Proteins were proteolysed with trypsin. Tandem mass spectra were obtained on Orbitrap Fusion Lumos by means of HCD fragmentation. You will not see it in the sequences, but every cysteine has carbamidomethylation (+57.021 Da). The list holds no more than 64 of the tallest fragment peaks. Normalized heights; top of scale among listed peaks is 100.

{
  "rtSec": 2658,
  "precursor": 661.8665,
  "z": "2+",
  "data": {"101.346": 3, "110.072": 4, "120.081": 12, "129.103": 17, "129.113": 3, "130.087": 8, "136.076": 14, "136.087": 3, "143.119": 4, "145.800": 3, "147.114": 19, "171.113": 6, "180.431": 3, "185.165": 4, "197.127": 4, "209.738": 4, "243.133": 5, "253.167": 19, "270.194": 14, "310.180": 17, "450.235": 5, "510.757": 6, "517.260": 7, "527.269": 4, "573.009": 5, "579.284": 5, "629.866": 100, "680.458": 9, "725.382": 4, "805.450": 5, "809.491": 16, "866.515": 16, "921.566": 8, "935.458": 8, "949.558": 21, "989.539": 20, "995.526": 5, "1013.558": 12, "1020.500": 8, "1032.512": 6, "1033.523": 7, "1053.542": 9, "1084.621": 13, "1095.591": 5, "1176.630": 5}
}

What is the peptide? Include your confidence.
{"IRPSLIEGM[Oxidation]YK": "99%"}

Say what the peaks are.
129.103 y1-H2O, 130.087 y1-NH3, 136.076 immonium Y, 147.114 y1, 253.167 b2-NH3, 270.194 b2, 310.180 y2, 527.269 y9++, 579.284 y5-CH4SO, 629.866 prec-CH4SO++, 680.458 b6, 805.450 y7-CH4SO, 809.491 b7, 866.515 b8, 949.558 b9-CH4SO, 989.539 y9-CH4SO, 995.526 b9-H2O, 1013.558 b9, 1053.542 y9, 1176.630 b10

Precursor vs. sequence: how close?
+9.1 ppm, based on a calculated m/z of 661.8605.